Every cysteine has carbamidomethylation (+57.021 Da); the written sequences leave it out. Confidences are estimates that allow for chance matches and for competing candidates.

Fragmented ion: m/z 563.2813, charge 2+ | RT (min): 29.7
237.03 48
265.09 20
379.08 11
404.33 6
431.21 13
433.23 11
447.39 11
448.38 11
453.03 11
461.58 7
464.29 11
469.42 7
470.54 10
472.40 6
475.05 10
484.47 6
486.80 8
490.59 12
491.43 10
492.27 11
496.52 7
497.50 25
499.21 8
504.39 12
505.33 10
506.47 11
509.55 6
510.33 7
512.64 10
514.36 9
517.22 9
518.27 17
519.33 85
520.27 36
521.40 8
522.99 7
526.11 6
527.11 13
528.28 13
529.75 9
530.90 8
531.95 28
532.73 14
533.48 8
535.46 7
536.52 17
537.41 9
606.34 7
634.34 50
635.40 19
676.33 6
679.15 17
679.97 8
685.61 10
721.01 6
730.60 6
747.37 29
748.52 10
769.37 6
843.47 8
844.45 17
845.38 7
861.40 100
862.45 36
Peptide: TYNLNSGQTK
Posterior probability: 0.99
Modifications: none
Chemical formula: C47H76N14O18
Explained intensity: 44%
Bond coverage: 5 of 9
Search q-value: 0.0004
Observed mass: 1124.548 Da
Specificity: one end was not made by the enzyme
Peak labels:
a2 237.03
b2 265.09
b3 379.08
y8(2+) 431.21
y4 433.23
a4 464.29
b4 492.27
y5 520.27
y5 iso1 521.40
b5 606.34
y6 634.34
y6 iso1 635.40
b6-17 676.33
y7 747.37
y7 iso1 748.52
y8-18 843.47
y8 861.40
y8 iso1 862.45

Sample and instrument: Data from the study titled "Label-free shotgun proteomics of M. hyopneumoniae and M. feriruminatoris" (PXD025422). Organisms in this study: Mesomycoplasma hyopneumoniae 232 and Mycoplasma feriruminatoris. Washed cell pellets lysed in urea or SDS (FASP) buffer, reduced, alkylated, digested with Lys-C then trypsin, C18 desalted; nanoLC C18 120 min gradient on LTQ-Orbitrap Velos Pro, positive DDA top-20 CID. Recorded for this sample: strain: 232; material: cells; medium: Hayflick medium without glucose with 0.5% sodium pyruvate; time: 48 h growth. Proteins were cut into peptides with trypsin. The measurements used LTQ Orbitrap Velos as the mass spectrometer and CID for fragmentation. Fragments were measured at unit resolution, so match them within 0.5 m/z.